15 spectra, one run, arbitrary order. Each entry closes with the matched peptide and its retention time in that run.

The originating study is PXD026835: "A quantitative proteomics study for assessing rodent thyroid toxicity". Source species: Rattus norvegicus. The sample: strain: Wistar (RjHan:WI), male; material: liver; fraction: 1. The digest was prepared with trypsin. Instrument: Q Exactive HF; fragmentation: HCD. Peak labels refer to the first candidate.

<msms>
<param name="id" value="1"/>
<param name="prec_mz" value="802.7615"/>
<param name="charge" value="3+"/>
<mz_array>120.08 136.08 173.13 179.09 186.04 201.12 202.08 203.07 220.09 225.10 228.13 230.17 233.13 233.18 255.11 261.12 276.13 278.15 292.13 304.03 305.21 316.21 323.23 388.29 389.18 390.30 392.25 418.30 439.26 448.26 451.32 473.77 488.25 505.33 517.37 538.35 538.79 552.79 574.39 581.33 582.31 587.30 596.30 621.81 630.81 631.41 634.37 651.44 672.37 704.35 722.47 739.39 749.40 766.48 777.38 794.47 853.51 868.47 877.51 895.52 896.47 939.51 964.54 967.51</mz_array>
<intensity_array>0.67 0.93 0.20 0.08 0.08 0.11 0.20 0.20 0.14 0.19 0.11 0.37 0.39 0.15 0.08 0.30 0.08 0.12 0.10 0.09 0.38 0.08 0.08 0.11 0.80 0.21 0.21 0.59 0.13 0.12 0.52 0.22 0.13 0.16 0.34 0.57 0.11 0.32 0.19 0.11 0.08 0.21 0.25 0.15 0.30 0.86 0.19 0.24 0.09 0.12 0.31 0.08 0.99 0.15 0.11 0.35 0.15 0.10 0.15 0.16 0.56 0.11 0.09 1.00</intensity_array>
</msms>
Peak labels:
- b(6), 967.51
- b(4), 749.40
- Imm-F, 120.08
- y(2), 538.35
- b(5), 896.47
- y(1), 451.32
- tag ion, 305.21
- b(7)^2, 552.79
- y(4), 722.47
- b(9)-H2O^2, 630.81
- b(8)^2, 596.30
- y(3), 651.44
- b(8)-H2O^2, 587.30
- b(1), 392.25
- internal-LS-CO, 173.13
- internal-HS, 225.10
- b(3), 634.37
- b(2), 505.33
- y(5), 853.51
- b(10)-H2O^2, 704.35
- b(11)^2, 777.38
- a(6), 939.51
- internal-LS, 201.12
- a(5), 868.47
- y(6)-NH3, 964.54
- internal-FQ, 276.13
Candidates:
1. [TMTpro]-SIEDFAHSSFQMALSK[TMTpro]	99%
Eluted at 98.5 min

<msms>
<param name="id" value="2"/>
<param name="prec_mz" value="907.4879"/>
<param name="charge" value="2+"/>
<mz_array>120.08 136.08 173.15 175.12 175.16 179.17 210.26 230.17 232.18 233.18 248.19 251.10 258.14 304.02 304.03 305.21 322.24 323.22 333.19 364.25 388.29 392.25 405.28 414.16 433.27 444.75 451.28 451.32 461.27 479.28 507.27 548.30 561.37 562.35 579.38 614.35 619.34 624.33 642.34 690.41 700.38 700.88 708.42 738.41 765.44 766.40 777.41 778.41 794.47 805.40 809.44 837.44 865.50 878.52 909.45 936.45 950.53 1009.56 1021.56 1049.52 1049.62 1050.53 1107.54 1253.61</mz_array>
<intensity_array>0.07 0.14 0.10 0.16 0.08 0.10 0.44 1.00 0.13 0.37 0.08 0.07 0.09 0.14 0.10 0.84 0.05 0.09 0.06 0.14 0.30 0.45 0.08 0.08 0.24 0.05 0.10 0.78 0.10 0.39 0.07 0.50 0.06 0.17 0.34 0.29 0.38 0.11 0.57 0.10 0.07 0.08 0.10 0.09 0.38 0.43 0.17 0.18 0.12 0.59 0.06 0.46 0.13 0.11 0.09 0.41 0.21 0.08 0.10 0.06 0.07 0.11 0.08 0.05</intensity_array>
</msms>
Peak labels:
- tag ion, 305.21
- y(1), 451.32
- b(4), 805.40
- b(3), 642.34
- b(1), 392.25
- b(5), 936.45
- b(2), 479.28
- y(4), 765.44
- y(2), 579.38
- a(3), 614.35
- y(2)-NH3, 562.35
- a(4), 777.41
- a(1), 364.25
- Imm-Y, 136.08
- y(5), 878.52
- b(3)-H2O, 624.33
- y(3)-H2O, 690.41
- b(2)-H2O, 461.27
- a(2), 451.28
- y(3), 708.42
- y(6), 1009.56
- internal-SYY, 414.16
- y(2)-H2O, 561.37
- b(6), 1049.52
Candidates:
1. [TMTpro]-SSYYMIGEQK[TMTpro]	99%
Eluted at 67.0 min

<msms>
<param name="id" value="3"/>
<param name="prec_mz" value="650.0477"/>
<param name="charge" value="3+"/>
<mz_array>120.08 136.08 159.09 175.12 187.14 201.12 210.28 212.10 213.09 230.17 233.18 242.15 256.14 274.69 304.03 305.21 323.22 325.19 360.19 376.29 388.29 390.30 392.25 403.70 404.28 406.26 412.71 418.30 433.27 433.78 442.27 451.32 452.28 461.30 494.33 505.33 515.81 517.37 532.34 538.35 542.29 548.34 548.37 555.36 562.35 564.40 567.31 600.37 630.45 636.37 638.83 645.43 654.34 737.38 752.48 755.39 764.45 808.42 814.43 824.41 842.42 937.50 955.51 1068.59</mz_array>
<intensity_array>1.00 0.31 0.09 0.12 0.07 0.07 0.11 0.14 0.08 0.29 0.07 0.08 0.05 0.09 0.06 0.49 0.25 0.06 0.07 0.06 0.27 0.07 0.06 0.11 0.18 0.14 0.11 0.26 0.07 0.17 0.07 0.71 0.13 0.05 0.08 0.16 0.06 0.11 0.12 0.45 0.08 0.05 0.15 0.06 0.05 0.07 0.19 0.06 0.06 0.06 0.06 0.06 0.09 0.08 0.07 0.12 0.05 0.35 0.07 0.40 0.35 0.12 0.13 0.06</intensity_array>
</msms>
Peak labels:
- Imm-F, 120.08
- y(1), 451.32
- tag ion, 305.21
- y(2), 538.35
- b(5)-H2O, 824.41
- b(5), 842.42
- b(2), 567.31
- b(6), 955.51
- b(1), 452.28
- b(6)-H2O, 937.50
- b(4), 755.39
- b(3), 654.34
- b(4)-H2O, 737.38
- y(4), 752.48
- a(5), 814.43
- b(7), 1068.59
Candidates:
1. [TMTpro]-FDSTSILQTLSK[TMTpro]	99%
Eluted at 102.2 min

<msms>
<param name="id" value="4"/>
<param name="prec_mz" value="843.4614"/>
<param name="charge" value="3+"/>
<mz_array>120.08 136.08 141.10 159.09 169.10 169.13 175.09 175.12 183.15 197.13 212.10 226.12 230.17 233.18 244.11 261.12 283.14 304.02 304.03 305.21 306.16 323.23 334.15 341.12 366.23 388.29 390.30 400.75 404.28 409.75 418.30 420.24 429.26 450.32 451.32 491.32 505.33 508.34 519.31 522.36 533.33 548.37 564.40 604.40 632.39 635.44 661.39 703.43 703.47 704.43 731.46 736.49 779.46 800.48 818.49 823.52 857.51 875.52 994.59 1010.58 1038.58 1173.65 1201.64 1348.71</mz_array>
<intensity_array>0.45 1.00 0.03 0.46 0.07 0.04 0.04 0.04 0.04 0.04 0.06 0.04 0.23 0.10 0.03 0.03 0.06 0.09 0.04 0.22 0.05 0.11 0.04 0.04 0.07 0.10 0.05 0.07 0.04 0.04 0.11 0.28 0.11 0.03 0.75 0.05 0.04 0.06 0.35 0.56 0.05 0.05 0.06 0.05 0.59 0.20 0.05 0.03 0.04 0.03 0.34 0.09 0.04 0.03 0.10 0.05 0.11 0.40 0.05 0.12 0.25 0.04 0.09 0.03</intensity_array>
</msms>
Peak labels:
- Imm-Y, 136.08
- y(1), 451.32
- b(3), 632.39
- y(2), 522.36
- Imm-W, 159.09
- Imm-F, 120.08
- b(6), 875.52
- b(2), 519.31
- b(4), 731.46
- b(1), 420.24
- b(7), 1038.58
- tag ion, 305.21
- y(3), 635.44
- a(7), 1010.58
- b(6)-H2O, 857.51
- b(5), 818.49
- y(4), 736.49
- b(8), 1201.64
- a(3), 604.40
- y(5), 823.52
- internal-FW-CO, 306.16
- a(2), 491.32
- y(7), 994.59
- a(8), 1173.65
- a(4), 703.47
- internal-FW, 334.15
- y(2)-NH3, 505.33
- b(5)-H2O, 800.48
- b(9), 1348.71
- internal-WG, 244.11
Candidates:
1. [TMTpro]-DVLVSGYYFWGNSTLAK[TMTpro]	99%
Eluted at 109.4 min

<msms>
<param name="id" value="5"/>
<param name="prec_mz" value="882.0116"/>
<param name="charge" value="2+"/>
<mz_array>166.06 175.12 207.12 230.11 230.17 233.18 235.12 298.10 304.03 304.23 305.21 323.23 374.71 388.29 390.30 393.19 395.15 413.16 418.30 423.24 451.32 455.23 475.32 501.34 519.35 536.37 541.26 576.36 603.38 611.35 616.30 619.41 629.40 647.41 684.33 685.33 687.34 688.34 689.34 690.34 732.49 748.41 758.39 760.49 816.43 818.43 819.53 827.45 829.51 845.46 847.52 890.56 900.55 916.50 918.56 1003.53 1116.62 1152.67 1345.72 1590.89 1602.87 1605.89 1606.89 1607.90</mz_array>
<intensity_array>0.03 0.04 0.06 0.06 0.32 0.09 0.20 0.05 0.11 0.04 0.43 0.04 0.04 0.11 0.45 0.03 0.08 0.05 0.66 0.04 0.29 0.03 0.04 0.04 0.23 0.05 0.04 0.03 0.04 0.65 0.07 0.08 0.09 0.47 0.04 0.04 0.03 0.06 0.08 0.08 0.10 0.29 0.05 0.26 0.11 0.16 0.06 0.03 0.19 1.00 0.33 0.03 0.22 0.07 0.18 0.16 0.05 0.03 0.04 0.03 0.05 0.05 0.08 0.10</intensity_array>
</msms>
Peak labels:
- y(4), 845.46
- b(1), 418.30
- y(2), 611.35
- b(3), 647.41
- a(1), 390.30
- tag ion, 305.21
- b(5), 847.52
- y(1), 451.32
- y(3), 748.41
- b(4), 760.49
- b(2), 519.35
- b(6)-H2O, 900.55
- internal-PH, 235.12
- b(5)-H2O, 829.51
- b(6), 918.56
- y(6), 1003.53
- a(4), 732.49
- b(3)-H2O, 629.40
- internal-PHC[Carbamidomethyl], 395.15
- a(3), 619.41
- y(5), 916.50
- internal-TQ, 230.11
- internal-PH-CO, 207.12
- a(5), 819.53
- y(7), 1116.62
- internal-HC[Carbamidomethyl], 298.10
- y(9), 1345.72
- b(2)-H2O, 501.34
- y(4)-H2O, 827.45
- a(6), 890.56
- internal-SAPH, 393.19
- b(8), 1152.67
Candidates:
1. [TMTpro]-ITQLSAPHC[Carbamidomethyl]K[TMTpro]	99%
Eluted at 51.1 min

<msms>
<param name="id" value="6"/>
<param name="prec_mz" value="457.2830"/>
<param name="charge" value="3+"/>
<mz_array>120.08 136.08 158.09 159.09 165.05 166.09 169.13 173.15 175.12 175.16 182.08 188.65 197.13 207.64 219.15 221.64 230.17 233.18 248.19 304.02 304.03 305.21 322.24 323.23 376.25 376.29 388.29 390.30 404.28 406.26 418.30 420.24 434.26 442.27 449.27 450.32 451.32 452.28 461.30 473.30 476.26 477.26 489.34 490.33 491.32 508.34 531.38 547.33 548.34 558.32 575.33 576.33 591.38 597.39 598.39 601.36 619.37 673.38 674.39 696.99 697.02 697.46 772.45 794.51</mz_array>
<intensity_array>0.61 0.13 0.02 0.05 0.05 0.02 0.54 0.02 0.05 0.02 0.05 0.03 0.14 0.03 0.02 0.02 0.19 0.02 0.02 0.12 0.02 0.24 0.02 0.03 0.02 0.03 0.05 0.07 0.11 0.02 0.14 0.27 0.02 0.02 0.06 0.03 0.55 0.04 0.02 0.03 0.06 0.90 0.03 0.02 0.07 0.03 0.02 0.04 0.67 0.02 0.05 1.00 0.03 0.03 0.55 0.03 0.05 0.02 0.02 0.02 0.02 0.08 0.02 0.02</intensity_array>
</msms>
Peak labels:
- b(3), 576.33
- b(2), 477.26
- a(3), 548.34
- Imm-F, 120.08
- y(2), 598.39
- y(1), 451.32
- internal-VP-CO, 169.13
- b(1), 420.24
- tag ion, 305.21
- internal-VP, 197.13
- y(3), 697.46
- a(2), 449.27
- b(5), 772.45
- y(4), 794.51
- b(3)-H2O, 558.32
- b(4), 673.38
Candidates:
1. [TMTpro]-DGVPVFK[TMTpro]	99%
Eluted at 68.0 min

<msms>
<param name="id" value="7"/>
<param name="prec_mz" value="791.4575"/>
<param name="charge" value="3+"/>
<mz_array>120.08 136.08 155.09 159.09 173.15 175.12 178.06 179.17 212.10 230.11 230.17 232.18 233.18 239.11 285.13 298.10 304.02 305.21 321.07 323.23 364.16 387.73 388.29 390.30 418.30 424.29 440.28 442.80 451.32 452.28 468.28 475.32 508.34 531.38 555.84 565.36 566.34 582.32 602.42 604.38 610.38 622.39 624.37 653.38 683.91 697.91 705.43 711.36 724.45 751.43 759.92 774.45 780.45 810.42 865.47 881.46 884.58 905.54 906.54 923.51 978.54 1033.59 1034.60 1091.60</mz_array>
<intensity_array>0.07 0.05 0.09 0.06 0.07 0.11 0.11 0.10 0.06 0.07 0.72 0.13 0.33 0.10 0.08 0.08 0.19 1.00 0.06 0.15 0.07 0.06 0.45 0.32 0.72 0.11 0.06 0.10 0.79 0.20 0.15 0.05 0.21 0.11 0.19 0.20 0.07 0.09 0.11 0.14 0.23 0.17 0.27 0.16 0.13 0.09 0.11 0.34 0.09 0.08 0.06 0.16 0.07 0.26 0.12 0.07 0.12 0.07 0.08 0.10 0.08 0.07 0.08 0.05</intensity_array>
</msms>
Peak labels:
- tag ion, 305.21
- y(1), 451.32
- b(5)^2, 624.37
- y(2), 508.34
- b(1), 452.28
- b(4)^2, 555.84
- y(3), 622.39
- y(3)-H2O, 604.38
- y(5), 865.47
- a(1), 424.29
- b(2)^2, 442.80
- b(6)^2, 697.91
- y(4), 751.43
- Imm-F, 120.08
- internal-PEH, 364.16
Candidates:
1. [TMTpro]-FK[TMTpro]PEHFLNENGK[TMTpro]	99%
Eluted at 64.1 min

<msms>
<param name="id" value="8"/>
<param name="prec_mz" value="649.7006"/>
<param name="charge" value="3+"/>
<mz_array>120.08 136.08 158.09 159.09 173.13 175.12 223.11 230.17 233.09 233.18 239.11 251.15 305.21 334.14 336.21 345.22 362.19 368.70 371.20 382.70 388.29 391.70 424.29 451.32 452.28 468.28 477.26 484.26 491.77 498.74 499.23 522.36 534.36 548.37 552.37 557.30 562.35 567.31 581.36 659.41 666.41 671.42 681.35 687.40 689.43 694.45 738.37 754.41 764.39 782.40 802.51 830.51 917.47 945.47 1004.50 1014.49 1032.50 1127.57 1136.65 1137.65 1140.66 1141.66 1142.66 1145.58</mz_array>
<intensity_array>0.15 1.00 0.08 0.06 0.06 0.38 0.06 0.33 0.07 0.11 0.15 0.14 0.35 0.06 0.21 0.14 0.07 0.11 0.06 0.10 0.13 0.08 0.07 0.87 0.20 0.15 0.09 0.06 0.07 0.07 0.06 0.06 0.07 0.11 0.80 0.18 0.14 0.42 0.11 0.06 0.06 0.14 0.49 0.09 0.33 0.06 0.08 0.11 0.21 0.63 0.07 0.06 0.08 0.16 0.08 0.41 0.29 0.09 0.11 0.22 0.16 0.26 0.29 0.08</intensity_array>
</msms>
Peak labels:
- Imm-Y, 136.08
- y(1), 451.32
- y(2), 552.37
- b(4), 782.40
- b(3), 681.35
- b(2), 567.31
- b(6)-H2O, 1014.49
- tag ion, 305.21
- y(3), 689.43
- b(6), 1032.50
- b(4)-H2O, 764.39
- y(3)-H2O^2, 336.21
- b(1), 452.28
- b(5), 945.47
- internal-HT, 239.11
- Imm-F, 120.08
- internal-LH, 251.15
- y(3)-H2O, 671.42
- y(3)^2, 345.22
- a(4), 754.41
- b(7)-H2O, 1127.57
- a(6), 1004.50
- a(5), 917.47
- b(7), 1145.58
- y(4), 802.51
- y(2)-H2O, 534.36
- a(1), 424.29
Candidates:
1. [TMTpro]-FDNTYSLLHTK[TMTpro]	99%
Eluted at 73.4 min

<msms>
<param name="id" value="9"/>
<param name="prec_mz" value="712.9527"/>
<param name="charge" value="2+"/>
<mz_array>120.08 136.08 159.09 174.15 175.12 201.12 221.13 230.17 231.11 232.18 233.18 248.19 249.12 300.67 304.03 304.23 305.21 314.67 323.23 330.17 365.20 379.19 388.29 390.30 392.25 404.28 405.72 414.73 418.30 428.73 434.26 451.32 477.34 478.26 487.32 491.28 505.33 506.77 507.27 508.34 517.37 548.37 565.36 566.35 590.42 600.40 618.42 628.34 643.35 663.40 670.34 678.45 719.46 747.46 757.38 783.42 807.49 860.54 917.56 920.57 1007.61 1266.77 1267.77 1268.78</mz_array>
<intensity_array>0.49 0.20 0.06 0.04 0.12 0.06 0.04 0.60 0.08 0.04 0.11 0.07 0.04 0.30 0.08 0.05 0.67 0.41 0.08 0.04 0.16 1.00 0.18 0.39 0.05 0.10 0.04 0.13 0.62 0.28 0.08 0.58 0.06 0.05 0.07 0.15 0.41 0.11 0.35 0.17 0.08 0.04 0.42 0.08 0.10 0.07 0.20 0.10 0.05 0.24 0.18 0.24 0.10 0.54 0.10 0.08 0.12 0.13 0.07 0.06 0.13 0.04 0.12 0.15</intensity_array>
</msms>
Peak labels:
- tag ion, 305.21
- b(1), 418.30
- y(1), 451.32
- b(4), 747.46
- y(3), 565.36
- b(2), 505.33
- a(1), 390.30
- y(4), 678.45
- b(3), 618.42
- y(2), 508.34
- y(7), 1007.61
- b(5), 860.54
- y(5), 807.49
- a(4), 719.46
- a(3), 590.42
- b(3)-H2O, 600.40
- b(2)-H2O, 487.32
- b(6), 917.56
- a(2), 477.34
- y(6), 920.57
- internal-SLE, 330.17
Candidates:
1. [TMTpro]-LSLELGGK[TMTpro]	99%
Eluted at 77.3 min

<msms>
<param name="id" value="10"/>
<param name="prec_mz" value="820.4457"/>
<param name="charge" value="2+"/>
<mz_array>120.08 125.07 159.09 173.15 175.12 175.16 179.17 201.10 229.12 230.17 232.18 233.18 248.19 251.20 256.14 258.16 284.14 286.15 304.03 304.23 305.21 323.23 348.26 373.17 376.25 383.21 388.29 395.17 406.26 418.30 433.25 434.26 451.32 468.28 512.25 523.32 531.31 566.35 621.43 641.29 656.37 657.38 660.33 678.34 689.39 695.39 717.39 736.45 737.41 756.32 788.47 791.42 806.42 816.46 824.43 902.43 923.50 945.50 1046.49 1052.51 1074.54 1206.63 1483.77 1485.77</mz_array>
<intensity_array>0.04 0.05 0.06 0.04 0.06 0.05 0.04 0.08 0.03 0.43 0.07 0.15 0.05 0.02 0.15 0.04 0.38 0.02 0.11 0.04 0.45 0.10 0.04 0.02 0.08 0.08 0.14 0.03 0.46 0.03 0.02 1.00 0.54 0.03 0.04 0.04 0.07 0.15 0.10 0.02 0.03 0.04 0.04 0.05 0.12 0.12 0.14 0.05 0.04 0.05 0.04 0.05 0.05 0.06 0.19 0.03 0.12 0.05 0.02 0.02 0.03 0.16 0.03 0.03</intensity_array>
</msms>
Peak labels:
- b(1), 434.26
- y(1), 451.32
- a(1), 406.26
- tag ion, 305.21
- internal-PW, 284.14
- y(4), 824.43
- y(7), 1206.63
- internal-PW-CO, 256.14
- y(2), 566.35
- b(3), 717.39
- a(3), 689.39
- y(5), 923.50
- y(3), 695.39
- internal-PWV, 383.21
- b(2), 531.31
- b(4), 816.46
- Imm-W, 159.09
- internal-PWVEED, 756.32
- y(4)-H2O, 806.42
- b(5), 945.50
- internal-PWVE, 512.25
- a(4), 788.47
- internal-WV-CO, 258.16
- internal-VE, 229.12
- b(6), 1074.54
- internal-WV, 286.15
- internal-PWVEE, 641.29
Candidates:
1. [TMTpro]-EPWVEEDK[TMTpro]	99%
Eluted at 65.4 min

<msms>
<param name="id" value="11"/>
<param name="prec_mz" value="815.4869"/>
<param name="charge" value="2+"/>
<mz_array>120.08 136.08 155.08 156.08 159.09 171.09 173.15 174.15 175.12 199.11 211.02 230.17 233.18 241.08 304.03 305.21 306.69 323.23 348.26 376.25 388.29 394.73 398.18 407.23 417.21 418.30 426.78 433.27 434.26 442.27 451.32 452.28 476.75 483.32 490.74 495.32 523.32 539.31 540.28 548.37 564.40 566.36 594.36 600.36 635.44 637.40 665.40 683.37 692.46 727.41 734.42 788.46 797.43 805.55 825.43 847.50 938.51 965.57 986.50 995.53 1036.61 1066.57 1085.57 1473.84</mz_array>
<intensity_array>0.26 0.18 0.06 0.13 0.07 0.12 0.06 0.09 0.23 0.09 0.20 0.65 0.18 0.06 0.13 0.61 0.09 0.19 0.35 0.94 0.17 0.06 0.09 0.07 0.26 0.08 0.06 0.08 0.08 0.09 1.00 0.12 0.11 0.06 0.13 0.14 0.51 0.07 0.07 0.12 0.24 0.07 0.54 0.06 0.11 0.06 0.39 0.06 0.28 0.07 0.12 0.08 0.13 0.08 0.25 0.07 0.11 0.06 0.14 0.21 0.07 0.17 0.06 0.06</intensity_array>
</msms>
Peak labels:
- y(1), 451.32
- b(1), 376.25
- tag ion, 305.21
- b(3), 594.36
- b(2), 523.32
- b(4), 665.40
- a(1), 348.26
- y(4), 692.46
- Imm-F, 120.08
- b(5), 825.43
- y(2), 564.40
- b(7), 995.53
- b(8), 1066.57
- a(2), 495.32
- a(5), 797.43
- b(6), 938.51
- y(3), 635.44
- y(5), 805.55
- a(3), 566.36
- y(7), 1036.61
- a(4), 637.40
- y(6), 965.57
Candidates:
1. [TMTpro]-AFAAC[Carbamidomethyl]LGAIK[TMTpro]	99%
Eluted at 83.0 min

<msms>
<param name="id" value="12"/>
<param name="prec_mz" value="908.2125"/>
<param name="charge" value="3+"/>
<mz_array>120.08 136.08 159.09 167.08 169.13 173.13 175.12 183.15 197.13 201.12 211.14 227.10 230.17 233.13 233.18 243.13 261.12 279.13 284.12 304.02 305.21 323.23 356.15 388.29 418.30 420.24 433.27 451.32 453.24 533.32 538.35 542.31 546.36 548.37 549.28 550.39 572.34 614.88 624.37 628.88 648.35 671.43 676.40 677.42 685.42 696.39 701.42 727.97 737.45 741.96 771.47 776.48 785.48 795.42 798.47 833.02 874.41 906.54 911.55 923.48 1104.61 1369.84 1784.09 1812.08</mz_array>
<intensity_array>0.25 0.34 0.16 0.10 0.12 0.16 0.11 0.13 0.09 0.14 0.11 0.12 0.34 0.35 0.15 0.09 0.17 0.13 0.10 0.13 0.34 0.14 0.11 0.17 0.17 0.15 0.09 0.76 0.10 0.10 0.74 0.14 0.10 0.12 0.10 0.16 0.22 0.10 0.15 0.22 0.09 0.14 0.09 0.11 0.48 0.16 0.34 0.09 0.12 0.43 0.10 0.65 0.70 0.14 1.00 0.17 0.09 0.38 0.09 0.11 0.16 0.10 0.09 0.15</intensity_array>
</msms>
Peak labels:
- y(4), 798.47
- y(1), 451.32
- y(2), 538.35
- b(11)^2, 785.48
- b(11)-H2O^2, 776.48
- b(9)^2, 685.42
- b(10)^2, 741.96
- b(13)^2, 906.54
- internal-PY-CO, 233.13
- Imm-Y, 136.08
- y(3), 701.42
- tag ion, 305.21
- b(8)^2, 628.88
- b(7)^2, 572.34
- internal-PY, 261.12
- b(12)-H2O^2, 833.02
- internal-LS-CO, 173.13
- b(13), 1812.08
- internal-LS, 201.12
- internal-IP-CO, 183.15
- internal-PE, 227.10
- internal-PEE, 356.15
- internal-IP, 211.14
- b(9), 1369.84
- a(13), 1784.09
- internal-EI, 243.13
- y(5), 911.55
Candidates:
1. [TMTpro]-TLLRPEEILLSIEIPYSK[TMTpro]	98%
Eluted at 115.9 min

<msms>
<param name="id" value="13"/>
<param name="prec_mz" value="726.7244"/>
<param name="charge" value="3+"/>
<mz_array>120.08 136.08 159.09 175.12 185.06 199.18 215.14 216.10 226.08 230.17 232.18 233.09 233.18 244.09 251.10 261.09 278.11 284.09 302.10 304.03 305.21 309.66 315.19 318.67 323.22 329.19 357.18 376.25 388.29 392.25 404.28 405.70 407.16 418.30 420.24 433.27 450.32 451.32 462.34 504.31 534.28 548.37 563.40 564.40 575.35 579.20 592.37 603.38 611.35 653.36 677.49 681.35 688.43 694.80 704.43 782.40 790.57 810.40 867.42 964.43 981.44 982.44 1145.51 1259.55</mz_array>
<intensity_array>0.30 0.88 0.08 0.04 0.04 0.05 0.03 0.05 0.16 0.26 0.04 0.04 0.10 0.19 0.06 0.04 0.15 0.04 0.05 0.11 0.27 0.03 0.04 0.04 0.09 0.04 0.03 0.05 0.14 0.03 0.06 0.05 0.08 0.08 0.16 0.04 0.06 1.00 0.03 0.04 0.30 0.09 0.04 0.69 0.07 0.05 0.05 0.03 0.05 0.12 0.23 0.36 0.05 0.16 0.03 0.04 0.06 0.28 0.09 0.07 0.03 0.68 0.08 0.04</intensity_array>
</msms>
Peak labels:
- y(1), 451.32
- Imm-Y, 136.08
- y(2), 564.40
- b(6), 982.44
- b(3), 681.35
- Imm-F, 120.08
- b(2), 534.28
- b(4), 810.40
- tag ion, 305.21
- y(3), 677.49
- internal-NE, 244.09
- b(1), 420.24
- internal-NE-H2O, 226.08
- internal-YN, 278.11
- a(3), 653.36
- b(5), 867.42
- b(7), 1145.51
- internal-YNE, 407.16
- b(6)-H2O, 964.43
- y(4), 790.57
- internal-NE-CO, 216.10
- internal-EGD, 302.10
- internal-EGD-H2O, 284.09
- a(4), 782.40
- b(8), 1259.55
- internal-NEL, 357.18
- a(1), 392.25
Candidates:
1. [TMTpro]-DNFEGDYNELLLK[TMTpro]	99%
Eluted at 95.4 min

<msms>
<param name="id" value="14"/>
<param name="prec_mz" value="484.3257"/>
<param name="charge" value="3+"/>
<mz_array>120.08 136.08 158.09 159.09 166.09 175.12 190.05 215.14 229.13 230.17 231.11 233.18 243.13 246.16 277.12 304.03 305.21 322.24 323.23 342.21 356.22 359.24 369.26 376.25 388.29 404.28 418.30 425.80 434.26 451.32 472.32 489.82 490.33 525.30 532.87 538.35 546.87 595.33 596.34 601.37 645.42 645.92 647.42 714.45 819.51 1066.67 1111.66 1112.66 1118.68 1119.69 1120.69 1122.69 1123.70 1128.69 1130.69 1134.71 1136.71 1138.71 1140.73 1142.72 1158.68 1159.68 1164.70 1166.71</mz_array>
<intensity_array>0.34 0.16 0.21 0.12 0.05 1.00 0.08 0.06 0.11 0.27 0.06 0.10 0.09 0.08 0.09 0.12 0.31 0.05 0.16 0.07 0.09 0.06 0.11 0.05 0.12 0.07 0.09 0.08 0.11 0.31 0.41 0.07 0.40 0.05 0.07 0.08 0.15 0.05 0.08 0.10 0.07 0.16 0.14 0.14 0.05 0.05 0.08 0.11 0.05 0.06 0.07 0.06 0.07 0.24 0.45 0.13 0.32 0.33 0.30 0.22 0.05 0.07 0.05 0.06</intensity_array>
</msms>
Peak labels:
- y(1), 175.12
- y(4), 472.32
- b(3)^2, 490.33
- tag ion, 305.21
- y(1)-NH3, 158.09
- b(4)^2, 546.87
- y(6), 714.45
- b(1)^2, 369.26
- y(2)-NH3, 229.13
- y(5), 601.37
- internal-IEL, 356.22
- y(2), 246.16
- b(4)-NH3^2, 538.35
- b(2)^2, 425.80
- y(3)-NH3, 342.21
- y(3), 359.24
Candidates:
1. [TMTpro]-K[TMTpro]IELLAR	99%
Eluted at 59.7 min

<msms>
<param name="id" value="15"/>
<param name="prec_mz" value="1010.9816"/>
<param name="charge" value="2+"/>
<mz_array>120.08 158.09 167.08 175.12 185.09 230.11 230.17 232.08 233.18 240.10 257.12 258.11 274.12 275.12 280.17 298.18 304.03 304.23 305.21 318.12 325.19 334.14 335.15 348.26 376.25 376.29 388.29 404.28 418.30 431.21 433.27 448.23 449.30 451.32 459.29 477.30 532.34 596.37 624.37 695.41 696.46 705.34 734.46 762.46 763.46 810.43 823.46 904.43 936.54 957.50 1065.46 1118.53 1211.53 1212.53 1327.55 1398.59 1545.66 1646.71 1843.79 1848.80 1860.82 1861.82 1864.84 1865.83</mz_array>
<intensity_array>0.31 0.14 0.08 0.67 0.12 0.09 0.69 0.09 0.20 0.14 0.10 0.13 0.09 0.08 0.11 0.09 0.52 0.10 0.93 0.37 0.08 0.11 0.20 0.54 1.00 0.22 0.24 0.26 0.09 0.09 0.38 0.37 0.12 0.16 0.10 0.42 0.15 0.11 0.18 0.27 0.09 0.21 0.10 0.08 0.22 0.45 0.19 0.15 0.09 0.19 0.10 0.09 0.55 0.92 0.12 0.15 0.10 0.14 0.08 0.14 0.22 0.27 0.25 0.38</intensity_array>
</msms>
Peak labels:
- b(1), 376.25
- tag ion, 305.21
- y(1), 175.12
- y(10), 1211.53
- a(1), 348.26
- b(5), 810.43
- b(2), 477.30
- y(3), 448.23
- y(2)-NH3, 318.12
- Imm-F, 120.08
- b(4), 695.41
- y(6), 705.34
- y(2), 335.15
- b(6), 957.50
- b(3), 624.37
- y(8), 904.43
- internal-GAE-H2O, 240.10
- y(1)-NH3, 158.09
- internal-GAE, 258.11
- a(2), 449.30
- internal-FAD, 334.14
- a(3), 596.37
- internal-AQG, 257.12
- b(2)-H2O, 459.29
- internal-C[Carbamidomethyl]A, 232.08
- internal-IC[Carbamidomethyl], 274.12
- y(3)-NH3, 431.21
Candidates:
1. [TMTpro]-ATFADFC[Carbamidomethyl]AQGAEIC[Carbamidomethyl]R	99%
Eluted at 78.7 min